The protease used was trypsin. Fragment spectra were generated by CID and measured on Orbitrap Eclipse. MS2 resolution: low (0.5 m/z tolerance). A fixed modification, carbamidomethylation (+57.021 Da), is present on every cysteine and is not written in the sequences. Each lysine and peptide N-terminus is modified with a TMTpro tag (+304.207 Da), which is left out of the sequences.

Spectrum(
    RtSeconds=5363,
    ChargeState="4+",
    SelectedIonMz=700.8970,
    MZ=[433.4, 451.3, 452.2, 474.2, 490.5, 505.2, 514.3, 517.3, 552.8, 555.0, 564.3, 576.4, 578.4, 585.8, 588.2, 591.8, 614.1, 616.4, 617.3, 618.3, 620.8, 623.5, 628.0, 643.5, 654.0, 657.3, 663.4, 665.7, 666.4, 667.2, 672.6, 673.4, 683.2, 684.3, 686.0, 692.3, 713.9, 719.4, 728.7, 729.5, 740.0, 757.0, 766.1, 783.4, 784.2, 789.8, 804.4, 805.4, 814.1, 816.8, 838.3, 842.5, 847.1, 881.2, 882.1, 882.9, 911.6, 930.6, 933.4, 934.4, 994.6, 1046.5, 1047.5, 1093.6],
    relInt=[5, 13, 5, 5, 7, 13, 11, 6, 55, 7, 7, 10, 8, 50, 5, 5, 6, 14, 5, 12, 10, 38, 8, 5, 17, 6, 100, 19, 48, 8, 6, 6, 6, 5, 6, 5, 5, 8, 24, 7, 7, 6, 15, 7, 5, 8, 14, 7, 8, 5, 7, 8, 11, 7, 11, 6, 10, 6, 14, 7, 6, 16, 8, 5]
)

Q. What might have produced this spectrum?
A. {"VLVPEHEKDVLEWIACVR": "confident, 99%"}

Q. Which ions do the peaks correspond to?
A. 505.2 y4, 517.3 b2, 552.8 b9+++, 585.8 b10+++, 616.4 b3, 617.3 b3 M+1, 618.3 y5, 623.5 b11+++, 654.0 y13+++, 666.4 b12+++, 766.1 b14+++, 804.4 y6, 805.4 y6 M+1, 842.5 b5, 847.1 y11++, 911.6 y12++, 933.4 y7, 934.4 y7 M+1, 1046.5 y8, 1047.5 y8 M+1

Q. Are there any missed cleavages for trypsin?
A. 1, namely after K8.

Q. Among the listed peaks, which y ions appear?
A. y4, y5, y6, y7, y8, y11, y12 and y13.

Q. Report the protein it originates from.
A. Prolyl endopeptidase (PREP, P48147), residues 328 to 345.

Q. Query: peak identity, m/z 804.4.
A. At m/z 804.4 the ion is y6, which denotes the last 6 residues (WIACVR), charge 1+.